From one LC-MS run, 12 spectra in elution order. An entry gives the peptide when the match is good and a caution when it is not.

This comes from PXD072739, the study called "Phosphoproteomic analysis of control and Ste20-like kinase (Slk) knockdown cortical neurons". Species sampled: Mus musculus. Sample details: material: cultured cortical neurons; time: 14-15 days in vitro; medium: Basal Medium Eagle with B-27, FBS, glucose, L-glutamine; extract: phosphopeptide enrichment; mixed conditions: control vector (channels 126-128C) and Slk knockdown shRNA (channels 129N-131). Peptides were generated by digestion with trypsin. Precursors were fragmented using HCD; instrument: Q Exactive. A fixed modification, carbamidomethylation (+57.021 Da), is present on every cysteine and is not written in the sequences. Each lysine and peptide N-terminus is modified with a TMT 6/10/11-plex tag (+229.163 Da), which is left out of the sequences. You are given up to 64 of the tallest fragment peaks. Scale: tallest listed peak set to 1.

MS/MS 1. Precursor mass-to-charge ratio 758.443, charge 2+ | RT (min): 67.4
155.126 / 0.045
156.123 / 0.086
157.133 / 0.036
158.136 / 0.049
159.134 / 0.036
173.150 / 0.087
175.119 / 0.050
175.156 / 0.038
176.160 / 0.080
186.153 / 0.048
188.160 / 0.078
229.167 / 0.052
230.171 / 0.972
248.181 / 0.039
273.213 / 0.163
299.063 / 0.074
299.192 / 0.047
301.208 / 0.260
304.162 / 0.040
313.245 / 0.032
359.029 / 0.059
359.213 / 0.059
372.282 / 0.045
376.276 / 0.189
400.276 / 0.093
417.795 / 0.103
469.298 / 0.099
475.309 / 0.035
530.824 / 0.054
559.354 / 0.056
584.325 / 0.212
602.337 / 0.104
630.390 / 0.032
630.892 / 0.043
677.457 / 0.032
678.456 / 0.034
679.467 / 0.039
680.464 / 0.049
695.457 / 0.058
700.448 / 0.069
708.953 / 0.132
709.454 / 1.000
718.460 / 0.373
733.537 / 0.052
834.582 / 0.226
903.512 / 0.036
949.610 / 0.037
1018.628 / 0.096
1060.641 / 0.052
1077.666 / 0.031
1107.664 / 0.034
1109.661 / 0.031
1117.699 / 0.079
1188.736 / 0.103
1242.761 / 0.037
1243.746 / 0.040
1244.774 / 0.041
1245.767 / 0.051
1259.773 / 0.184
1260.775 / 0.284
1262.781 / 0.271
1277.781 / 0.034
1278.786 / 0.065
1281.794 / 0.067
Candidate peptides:
1) AVS[Phospho]DTKK (0.99)
PTMs: phosphorylation on S3 | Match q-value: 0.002 | Neutral mass: 1514.871 Da | Residues whose order the peaks leave open: none
Assigned peaks:
709.45: p-H3PO4++
230.17: intact tag
301.21: b1
834.58: y3
584.33: b4-H3PO4
376.28: y1
273.21: a1
469.30: b3-H3PO4
1018.63: y5-H3PO4
400.28: b2
1117.70: y6-H3PO4
559.35: y6-H3PO4++
733.54: y2
372.28: a2
949.61: y4
475.31: y4++

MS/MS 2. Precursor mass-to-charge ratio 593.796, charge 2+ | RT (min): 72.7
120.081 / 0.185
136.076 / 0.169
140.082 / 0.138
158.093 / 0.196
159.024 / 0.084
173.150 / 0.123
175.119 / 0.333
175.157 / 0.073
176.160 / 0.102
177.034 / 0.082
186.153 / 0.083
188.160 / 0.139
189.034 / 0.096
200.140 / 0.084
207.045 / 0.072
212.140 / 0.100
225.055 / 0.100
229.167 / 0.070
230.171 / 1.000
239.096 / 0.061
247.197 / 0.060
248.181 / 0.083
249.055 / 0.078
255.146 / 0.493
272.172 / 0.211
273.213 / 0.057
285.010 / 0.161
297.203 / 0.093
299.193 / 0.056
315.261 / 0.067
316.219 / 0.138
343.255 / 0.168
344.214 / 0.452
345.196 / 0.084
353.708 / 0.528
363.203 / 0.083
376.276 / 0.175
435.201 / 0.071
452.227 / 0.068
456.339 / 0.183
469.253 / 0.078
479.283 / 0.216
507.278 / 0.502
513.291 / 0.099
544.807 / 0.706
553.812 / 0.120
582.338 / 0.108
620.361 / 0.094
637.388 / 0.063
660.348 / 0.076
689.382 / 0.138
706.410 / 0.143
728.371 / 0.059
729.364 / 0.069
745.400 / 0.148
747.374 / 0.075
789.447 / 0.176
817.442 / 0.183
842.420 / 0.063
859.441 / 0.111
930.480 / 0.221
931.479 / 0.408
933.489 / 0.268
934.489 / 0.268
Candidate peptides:
1) NYLS[Phospho]QPR (0.99)
PTMs: phosphorylation on S4 | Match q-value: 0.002 | Neutral mass: 1185.577 Da | Residues whose order the peaks leave open: S4-Q5
Assigned peaks:
230.17: intact tag
544.81: p-H3PO4++
507.28: b2
255.15: y2-NH3
344.21: b1
175.12: y1
479.28: a2
272.17: y2
158.09: y1-NH3
817.44: b5-H3PO4
136.08: imm Y
745.40: y6-H3PO4
316.22: a1
689.38: b4-H3PO4
582.34: y5-H3PO4
620.36: b3
469.25: y4-H3PO4

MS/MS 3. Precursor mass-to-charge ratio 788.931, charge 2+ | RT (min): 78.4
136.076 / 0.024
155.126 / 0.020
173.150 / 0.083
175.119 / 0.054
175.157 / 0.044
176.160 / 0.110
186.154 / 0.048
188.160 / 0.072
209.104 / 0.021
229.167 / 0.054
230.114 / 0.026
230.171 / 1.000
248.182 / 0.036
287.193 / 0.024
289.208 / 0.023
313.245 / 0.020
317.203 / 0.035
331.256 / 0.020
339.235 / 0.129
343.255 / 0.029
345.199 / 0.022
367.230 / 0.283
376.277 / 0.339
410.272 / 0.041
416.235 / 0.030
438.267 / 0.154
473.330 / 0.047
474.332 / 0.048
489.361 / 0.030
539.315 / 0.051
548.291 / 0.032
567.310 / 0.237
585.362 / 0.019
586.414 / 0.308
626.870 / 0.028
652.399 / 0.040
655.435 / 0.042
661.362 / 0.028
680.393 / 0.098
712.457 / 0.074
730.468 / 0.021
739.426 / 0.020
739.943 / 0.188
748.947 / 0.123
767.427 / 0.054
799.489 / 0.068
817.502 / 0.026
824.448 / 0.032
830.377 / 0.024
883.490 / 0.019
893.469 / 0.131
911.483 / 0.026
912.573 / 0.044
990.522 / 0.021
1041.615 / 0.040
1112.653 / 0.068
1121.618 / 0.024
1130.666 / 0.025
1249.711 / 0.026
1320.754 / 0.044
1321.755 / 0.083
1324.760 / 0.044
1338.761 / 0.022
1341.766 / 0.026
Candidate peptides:
1) HAELSGS[Phospho]PLK (0.99)
PTMs: phosphorylation on S7 | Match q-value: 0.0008 | Neutral mass: 1575.847 Da | Residues whose order the peaks leave open: none
Assigned peaks:
230.17: intact tag
376.28: y1
586.41: y3
367.23: b1
567.31: b3
739.94: p-H3PO4++
438.27: b2
893.47: b7-H3PO4
339.24: a1
680.39: b4
712.46: y5-H3PO4
1112.65: y9-H3PO4
799.49: y6-H3PO4
767.43: b5
539.32: a3
912.57: y7-H3PO4
655.44: y4-H3PO4
410.27: a2
652.40: a4
1041.62: y8-H3PO4
824.45: b6
489.36: y2
990.52: b8-H3PO4

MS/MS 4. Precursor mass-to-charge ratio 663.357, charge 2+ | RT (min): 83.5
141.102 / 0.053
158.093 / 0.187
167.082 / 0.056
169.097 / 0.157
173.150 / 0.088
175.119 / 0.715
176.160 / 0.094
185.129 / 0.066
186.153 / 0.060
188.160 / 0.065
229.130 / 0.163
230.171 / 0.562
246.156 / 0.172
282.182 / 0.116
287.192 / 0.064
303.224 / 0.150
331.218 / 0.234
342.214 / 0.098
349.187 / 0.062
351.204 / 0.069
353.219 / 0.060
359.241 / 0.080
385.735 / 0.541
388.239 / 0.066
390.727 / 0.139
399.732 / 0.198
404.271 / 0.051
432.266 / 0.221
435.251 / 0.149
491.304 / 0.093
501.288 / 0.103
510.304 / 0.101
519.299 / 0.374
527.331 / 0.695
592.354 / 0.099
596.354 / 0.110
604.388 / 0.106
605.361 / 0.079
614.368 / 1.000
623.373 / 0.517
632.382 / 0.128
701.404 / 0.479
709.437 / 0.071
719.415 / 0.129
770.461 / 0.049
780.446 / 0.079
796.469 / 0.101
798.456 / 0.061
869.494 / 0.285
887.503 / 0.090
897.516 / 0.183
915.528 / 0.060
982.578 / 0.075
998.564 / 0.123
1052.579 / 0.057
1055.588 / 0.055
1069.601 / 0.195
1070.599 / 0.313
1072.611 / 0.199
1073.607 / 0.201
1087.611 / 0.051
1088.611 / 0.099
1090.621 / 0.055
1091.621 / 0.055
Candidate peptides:
1) TTSIS[Phospho]PALAR (0.99)
PTMs: phosphorylation on S5 | Neutral mass: 1324.699 Da | Residues whose order the peaks leave open: P6-A7
Assigned peaks:
614.37: p-H3PO4++
175.12: y1
527.33: y5
230.17: intact tag
701.40: b5-H3PO4
519.30: b3
869.49: b7-H3PO4
331.22: b1
432.27: b2
158.09: y1-NH3
897.52: y9-H3PO4
246.16: y2
229.13: y2-NH3
169.10: int. PA
303.22: a1
632.38: b4
282.18: int. PAL
596.35: y6-H3PO4
604.39: a4
501.29: b3-H2O
510.30: y5-NH3
796.47: y8-H3PO4
342.21: y3-NH3
491.30: a3
359.24: y3
982.58: b8-H3PO4
709.44: y7-H3PO4
185.13: int. AL
798.46: b6-H3PO4
353.22: int. PALA
141.10: int. PA-CO
404.27: a2

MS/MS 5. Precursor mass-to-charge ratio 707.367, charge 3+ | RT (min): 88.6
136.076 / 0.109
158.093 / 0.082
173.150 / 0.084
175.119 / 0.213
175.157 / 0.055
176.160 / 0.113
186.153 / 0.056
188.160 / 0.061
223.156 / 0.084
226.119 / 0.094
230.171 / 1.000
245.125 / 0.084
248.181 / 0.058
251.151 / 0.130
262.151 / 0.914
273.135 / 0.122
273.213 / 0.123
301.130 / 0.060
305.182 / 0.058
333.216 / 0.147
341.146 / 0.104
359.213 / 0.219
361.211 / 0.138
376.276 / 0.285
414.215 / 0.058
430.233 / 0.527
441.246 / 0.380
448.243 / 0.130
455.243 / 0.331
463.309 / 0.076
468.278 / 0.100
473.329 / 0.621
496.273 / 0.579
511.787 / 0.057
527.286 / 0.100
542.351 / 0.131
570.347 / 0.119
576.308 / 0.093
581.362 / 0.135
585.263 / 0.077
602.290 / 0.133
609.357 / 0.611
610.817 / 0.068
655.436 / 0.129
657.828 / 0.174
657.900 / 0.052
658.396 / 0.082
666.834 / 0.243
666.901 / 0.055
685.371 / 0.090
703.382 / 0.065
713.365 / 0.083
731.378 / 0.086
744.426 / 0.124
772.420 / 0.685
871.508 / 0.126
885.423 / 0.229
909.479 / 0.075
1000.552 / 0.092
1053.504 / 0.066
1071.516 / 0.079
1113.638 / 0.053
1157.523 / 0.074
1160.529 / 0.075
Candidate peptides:
1) EHLYHLESELS[Phospho]PK (0.98)
PTMs: phosphorylation on S11 | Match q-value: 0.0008 | Neutral mass: 2119.079 Da | Residues whose order the peaks leave open: S8-S11
Assigned peaks:
230.17: intact tag
772.42: b4
473.33: y2
609.36: b3
496.27: b2
455.24: b5++
376.28: y1
359.21: b1
581.36: a3
542.35: y3-H3PO4
655.44: y4-H3PO4
871.51: y6-H3PO4
744.43: a4
136.08: imm Y
468.28: a2
576.31: b7++
1000.55: y7-H3PO4
909.48: b5
610.82: b8-H2O++
305.18: b3++
414.22: int. HLY
511.79: b6++
1113.64: y8-H3PO4

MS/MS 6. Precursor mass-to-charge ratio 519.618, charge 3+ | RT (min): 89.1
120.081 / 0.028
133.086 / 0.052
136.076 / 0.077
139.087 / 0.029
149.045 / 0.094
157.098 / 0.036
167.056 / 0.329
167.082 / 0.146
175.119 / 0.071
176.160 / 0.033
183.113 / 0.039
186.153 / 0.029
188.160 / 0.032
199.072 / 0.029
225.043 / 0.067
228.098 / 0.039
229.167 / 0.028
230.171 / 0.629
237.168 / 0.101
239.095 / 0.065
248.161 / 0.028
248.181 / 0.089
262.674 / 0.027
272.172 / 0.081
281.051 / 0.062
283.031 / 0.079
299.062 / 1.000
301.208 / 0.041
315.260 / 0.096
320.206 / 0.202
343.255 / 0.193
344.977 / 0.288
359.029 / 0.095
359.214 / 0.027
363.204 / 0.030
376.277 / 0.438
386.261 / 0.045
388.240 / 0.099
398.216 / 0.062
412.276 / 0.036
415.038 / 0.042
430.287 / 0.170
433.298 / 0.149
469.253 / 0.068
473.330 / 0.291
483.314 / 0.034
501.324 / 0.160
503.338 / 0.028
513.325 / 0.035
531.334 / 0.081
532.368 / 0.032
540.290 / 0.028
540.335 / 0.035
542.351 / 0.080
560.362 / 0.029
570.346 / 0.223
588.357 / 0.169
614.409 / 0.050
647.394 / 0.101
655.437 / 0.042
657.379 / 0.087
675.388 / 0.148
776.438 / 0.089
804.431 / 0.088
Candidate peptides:
1) LSTGSELS[Phospho]PK (0.99)
PTMs: phosphorylation on S8 | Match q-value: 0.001 | Neutral mass: 1555.832 Da | Residues whose order the peaks leave open: L7-S8
Assigned peaks:
230.17: intact tag
376.28: y1
473.33: y2
570.35: b4-H2O
343.26: b1
430.29: b2
588.36: b4
675.39: b5
237.17: y2++
647.39: a5
315.26: a1
776.44: a6
804.43: b6
657.38: b5-H2O
531.33: b3
542.35: y3-H3PO4
655.44: y4-H3PO4
412.28: b2-H2O
513.33: b3-H2O
560.36: a4
503.34: a3

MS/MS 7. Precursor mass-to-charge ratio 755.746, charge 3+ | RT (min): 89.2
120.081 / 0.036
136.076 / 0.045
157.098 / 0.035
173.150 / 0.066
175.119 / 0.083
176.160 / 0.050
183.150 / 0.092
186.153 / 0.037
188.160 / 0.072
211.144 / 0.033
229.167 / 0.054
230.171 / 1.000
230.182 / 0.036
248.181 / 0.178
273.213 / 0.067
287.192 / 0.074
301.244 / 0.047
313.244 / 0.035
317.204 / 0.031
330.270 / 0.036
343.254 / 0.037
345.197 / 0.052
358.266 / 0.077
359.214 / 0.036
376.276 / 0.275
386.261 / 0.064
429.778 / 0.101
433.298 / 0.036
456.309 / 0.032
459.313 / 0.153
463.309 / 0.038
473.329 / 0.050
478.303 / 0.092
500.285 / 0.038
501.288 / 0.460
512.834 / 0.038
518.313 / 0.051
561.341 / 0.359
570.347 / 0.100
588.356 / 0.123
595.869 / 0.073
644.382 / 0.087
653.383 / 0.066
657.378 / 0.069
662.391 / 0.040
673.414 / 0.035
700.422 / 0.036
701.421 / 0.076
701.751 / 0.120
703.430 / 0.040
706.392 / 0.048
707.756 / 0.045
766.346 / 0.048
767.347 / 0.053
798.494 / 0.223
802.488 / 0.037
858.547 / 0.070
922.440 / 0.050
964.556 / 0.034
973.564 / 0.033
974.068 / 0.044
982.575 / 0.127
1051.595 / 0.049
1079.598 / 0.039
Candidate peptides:
1) GVDKPPS[Phospho]PSPIEM[Oxidation]K (0.75)
2) GVDKPPSPS[Phospho]PIEM[Oxidation]K (0.25)
The peaks do not settle the modification site.
Neutral mass: 2264.216 Da
Assigned peaks (first sequence):
230.17: intact tag
501.29: b3
561.34: b7-H3PO4++
376.28: y1
798.49: y5-CH4SO
459.31: y2-CH4SO
982.58: y7-CH4SO
588.36: y3-CH4SO
429.78: b4++
570.35: int. DKP
478.30: b5++
358.27: a2
287.19: b1
858.55: b4
653.38: b9-H3PO4++
386.26: b2
518.31: b6-NH3++

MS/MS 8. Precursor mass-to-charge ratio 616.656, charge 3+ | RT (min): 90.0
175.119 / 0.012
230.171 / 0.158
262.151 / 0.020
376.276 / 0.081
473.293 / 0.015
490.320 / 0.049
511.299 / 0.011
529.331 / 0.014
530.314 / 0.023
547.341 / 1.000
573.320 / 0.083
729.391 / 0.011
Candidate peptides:
1) MSKFS[Phospho]PIQESR (0.70)
2) MS[Phospho]KFSPIQESR (0.15)
The peaks do not settle the modification site.
Neutral mass: 1846.946 Da
Assigned peaks (first sequence):
230.17: intact tag
262.15: y2
175.12: y1
511.30: b5-H3PO4++
729.39: y6

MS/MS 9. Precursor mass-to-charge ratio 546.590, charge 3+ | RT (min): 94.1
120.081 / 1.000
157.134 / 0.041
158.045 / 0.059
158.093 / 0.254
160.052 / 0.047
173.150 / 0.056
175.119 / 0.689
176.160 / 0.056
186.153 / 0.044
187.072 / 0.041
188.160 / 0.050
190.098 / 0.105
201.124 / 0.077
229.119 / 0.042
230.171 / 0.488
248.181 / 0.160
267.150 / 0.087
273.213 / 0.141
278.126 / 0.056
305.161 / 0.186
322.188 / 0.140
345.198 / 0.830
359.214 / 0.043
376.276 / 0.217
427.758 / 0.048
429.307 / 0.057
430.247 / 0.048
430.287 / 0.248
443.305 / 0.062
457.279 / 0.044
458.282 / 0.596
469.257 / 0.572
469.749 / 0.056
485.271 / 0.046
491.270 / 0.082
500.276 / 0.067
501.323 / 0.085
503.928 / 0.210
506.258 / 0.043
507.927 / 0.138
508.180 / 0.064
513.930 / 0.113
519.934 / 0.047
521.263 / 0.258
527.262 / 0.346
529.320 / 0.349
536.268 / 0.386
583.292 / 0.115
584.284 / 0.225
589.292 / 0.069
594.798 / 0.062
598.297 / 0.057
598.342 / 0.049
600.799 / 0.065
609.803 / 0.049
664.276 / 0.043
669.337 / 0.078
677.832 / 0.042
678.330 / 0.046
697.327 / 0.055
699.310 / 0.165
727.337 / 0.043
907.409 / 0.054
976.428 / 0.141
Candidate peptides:
1) DLAS[Phospho]SRDDFFR (0.55)
2) DLASS[Phospho]RDDFFR (0.40)
The peaks do not settle the modification site.
Neutral mass: 1636.748 Da
Assigned peaks (first sequence):
120.08: imm F
345.20: b1
175.12: y1
458.28: b2
469.26: y3
230.17: intact tag
536.27: b8-H3PO4++
529.32: b3
158.09: y1-NH3
430.29: a2
584.28: y4
305.16: y2-NH3
699.31: y5
322.19: y2
513.93: p-H3PO4+++
501.32: a3
598.30: y10-H3PO4++
598.34: b4-H3PO4
609.80: b9-H3PO4++

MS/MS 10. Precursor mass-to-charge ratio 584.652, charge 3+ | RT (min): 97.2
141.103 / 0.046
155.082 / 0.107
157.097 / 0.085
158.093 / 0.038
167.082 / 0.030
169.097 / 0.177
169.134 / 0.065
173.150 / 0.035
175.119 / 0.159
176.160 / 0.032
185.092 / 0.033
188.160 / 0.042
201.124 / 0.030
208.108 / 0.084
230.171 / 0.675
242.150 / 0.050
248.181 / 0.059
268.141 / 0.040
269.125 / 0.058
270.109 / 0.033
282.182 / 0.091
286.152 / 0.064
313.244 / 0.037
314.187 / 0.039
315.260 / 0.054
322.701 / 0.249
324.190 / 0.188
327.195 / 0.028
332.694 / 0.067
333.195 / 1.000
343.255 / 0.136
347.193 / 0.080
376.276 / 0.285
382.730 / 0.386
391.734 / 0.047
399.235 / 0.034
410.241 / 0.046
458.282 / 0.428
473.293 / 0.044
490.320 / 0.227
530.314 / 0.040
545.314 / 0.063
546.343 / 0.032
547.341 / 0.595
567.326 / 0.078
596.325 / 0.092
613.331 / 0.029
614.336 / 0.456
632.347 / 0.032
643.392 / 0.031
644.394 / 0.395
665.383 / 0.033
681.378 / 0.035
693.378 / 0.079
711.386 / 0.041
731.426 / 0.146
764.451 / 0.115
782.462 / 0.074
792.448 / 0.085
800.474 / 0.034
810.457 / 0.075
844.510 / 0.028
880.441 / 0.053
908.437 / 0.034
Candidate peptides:
1) LDSS[Phospho]PVLSPGNK (0.99)
PTMs: phosphorylation on S4 | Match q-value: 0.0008 | Neutral mass: 1750.934 Da | Residues whose order the peaks leave open: S4-V6
Assigned peaks:
230.17: intact tag
547.34: y3
614.34: b4-H3PO4
458.28: b2
644.39: y4
376.28: y1
322.70: y4++
490.32: y2
731.43: y5
343.26: b1
155.08: int. PG
157.10: int. SP-CO
810.46: b6-H3PO4
545.31: b3
269.13: int. PGN
315.26: a1
880.44: a6
473.29: y2-NH3
711.39: b5-H3PO4
530.31: y3-NH3
314.19: y4-NH3++
908.44: b6
185.09: int. SP
167.08: int. SP-H2O
201.12: int. LS
844.51: y6

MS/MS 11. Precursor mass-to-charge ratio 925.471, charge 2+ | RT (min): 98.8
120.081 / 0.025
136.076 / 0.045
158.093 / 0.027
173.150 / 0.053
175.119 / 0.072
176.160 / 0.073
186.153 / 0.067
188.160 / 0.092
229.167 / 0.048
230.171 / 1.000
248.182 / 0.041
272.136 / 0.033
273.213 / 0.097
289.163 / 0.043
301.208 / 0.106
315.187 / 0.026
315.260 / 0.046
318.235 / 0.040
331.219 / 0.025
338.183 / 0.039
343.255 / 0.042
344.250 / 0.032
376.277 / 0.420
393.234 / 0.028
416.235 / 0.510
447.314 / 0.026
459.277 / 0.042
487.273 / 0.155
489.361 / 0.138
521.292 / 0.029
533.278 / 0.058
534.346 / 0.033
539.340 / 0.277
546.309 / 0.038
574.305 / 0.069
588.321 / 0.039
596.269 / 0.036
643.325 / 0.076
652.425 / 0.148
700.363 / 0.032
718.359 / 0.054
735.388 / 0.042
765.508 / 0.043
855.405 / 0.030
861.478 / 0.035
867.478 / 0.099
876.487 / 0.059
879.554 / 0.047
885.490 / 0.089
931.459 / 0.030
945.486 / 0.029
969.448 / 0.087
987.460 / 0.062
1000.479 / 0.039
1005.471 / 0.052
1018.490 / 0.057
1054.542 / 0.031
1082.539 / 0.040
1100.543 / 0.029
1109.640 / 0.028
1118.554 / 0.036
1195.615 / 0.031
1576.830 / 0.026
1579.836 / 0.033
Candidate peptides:
1) ADASS[Phospho]TENILYK (0.95)
PTMs: phosphorylation on S5 | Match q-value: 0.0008 | Neutral mass: 1848.927 Da | Residues whose order the peaks leave open: T6-E7
Assigned peaks:
230.17: intact tag
416.24: b2
376.28: y1
539.34: y2
487.27: b3
652.43: y3
301.21: b1
273.21: a1
643.33: b5-H3PO4
574.31: b4
987.46: b8-H3PO4
876.49: p-H3PO4++
879.55: y5
136.08: imm Y
765.51: y4
459.28: a3
546.31: a4
1100.54: b9-H3PO4
1109.64: y7

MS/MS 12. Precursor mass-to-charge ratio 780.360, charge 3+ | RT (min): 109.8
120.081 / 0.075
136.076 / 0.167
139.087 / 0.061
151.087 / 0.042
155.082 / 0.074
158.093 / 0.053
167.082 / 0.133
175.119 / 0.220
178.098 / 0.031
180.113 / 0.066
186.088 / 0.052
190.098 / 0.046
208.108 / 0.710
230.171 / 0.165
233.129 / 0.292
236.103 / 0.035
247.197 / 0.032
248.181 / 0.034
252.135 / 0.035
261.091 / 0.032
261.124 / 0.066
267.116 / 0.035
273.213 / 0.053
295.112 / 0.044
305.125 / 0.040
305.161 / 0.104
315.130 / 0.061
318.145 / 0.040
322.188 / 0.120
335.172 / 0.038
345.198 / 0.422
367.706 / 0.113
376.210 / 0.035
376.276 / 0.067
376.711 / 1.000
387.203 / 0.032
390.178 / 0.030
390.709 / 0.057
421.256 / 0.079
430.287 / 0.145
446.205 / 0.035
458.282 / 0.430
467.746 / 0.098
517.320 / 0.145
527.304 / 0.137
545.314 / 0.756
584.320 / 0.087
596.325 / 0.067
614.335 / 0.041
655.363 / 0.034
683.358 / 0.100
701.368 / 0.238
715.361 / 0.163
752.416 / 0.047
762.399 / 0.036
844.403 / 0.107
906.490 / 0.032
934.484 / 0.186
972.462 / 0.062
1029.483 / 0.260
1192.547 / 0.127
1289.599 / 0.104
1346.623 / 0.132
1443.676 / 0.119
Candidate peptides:
1) DLSSS[Phospho]PPGPYGQEMYVFR (0.80)
2) DLSS[Phospho]SPPGPYGQEMYVFR (0.20)
The peaks do not settle the modification site.
Neutral mass: 2338.058 Da
Assigned peaks (first sequence):
545.31: b3
458.28: b2
345.20: b1
233.13: int. PY-CO
1029.48: y8
701.37: b5-H3PO4
175.12: y1
136.08: imm Y
230.17: intact tag
715.36: y5
430.29: a2
517.32: a3
527.30: b3-H2O
1346.62: y11
1192.55: y9
322.19: y2
1443.68: y12
844.40: y6
305.16: y2-NH3
1289.60: y10
584.32: y4
421.26: y3
120.08: imm F
155.08: int. PG
261.12: int. PY
972.46: y7
315.13: int. GQE
158.09: y1-NH3
186.09: int. GQ
295.11: int. MY
614.34: b4-H2O
318.15: int. GPY
267.12: int. MY-CO
446.21: int. PYGQ
252.14: int. PPG
261.09: int. EM